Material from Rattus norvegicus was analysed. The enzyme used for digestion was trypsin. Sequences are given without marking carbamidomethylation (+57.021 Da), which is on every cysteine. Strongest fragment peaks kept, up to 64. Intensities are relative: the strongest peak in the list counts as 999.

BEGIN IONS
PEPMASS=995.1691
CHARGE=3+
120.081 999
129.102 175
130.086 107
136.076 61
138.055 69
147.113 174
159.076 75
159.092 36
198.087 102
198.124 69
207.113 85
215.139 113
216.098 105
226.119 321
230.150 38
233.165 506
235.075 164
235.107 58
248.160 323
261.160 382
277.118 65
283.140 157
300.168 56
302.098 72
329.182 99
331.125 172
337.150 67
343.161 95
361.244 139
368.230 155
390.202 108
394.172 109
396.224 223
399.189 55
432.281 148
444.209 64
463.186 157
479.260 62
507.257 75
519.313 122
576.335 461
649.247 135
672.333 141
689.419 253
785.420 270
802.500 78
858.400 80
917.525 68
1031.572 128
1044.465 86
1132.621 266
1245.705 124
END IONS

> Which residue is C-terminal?
Lysine, written K.

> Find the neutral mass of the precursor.
Applying (m/z − 1.00728) × 3 yields 2982.485 Da.

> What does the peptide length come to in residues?
It contains 28 residues.

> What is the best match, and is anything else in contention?
1. IFEPQGISM(+15.99)LDADASFITNDLLGSALTK 0.99

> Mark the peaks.
ion	m/z
Imm-F	120.081
y1-18	129.102
y1-17	130.086
y1	147.113
int(AS)	159.076
int(TN-18)	198.087
int(PQ-28)	198.124
int(SF-28)	207.113
int(IT)	215.139
int(TN)	216.098
int(PQ)	226.119
y2-18	230.150
a2	233.165
int(SM(+15.99))	235.075
int(SF)	235.107
y2	248.160
b2	261.160
int(FE)	277.118
int(PQG)	283.140
int(DAD)	302.098
int(ITN)	329.182
int(TND)	331.125
int(NDL)	343.161
y3	361.244
b3	390.202
int(PQGI)	396.224
y4	432.281
int(ITND)	444.209
int(SM(+15.99)LD)	463.186
y5	519.313
y6	576.335
b6	672.333
y7	689.419
b7	785.420
y8	802.500
y9	917.525
y10	1031.572
y11	1132.621
y12	1245.705

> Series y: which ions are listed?
y1, y2, y3, y4, y5, y6, y7, y8, y9, y10, y11 and y12.

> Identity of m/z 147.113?
m/z 147.113 corresponds to y1, i.e. the last residue (K), charge 1+.

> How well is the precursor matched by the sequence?
theoretical_mz=995.1705; error=-1.4 ppm.

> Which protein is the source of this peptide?
Inter-alpha-trypsin inhibitor heavy chain H3 (Itih3, Q63416), residues 188 to 215.